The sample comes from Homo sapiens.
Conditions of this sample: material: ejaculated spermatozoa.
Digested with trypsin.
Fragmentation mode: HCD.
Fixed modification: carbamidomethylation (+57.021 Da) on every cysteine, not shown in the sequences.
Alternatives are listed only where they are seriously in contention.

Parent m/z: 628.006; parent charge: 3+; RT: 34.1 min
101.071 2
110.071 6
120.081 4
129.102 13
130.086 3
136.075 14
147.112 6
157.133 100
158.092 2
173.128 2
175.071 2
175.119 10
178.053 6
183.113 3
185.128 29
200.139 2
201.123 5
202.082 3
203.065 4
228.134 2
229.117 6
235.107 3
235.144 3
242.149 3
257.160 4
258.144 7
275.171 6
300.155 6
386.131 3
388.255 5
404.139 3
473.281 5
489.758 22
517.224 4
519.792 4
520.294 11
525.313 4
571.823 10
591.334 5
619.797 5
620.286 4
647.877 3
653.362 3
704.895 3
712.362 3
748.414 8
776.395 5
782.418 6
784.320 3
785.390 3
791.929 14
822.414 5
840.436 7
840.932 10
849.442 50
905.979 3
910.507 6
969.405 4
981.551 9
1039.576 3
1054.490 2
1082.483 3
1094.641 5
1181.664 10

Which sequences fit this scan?
ALDSSNLSLAKEQHLQK (confidence 99%)

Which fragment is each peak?
imm. Q (101.071); imm. H (110.071); y1-H2O (129.102); y1-NH3 (130.086); y1 (147.112); a2 (157.133); internal LS-CO (173.128); internal SS (175.071); internal LS-H2O (183.113); b2 (185.128); internal AK (200.139); internal LS (201.123); internal SN (202.082); internal DS (203.065); internal NL (228.134); internal LD (229.117); internal LQ (242.149); y2-H2O (257.160); y2-NH3 (258.144); y2 (275.171); b3 (300.155); y3 (388.255); internal DSSN (404.139); y4 (525.313); y10++ (591.334); y11++ (647.877); y12++ (704.895); y13++ (748.414); y6 (782.418); y14++ (791.929); y15-H2O++ (840.436); y15-NH3++ (840.932); y15++ (849.442); y16++ (905.979); y7 (910.507); y8 (981.551); y10 (1181.664)

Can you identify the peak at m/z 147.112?
m/z 147.112 is due to y1, that is, the last residue (K), charge 1+.

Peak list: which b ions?
b2 and b3.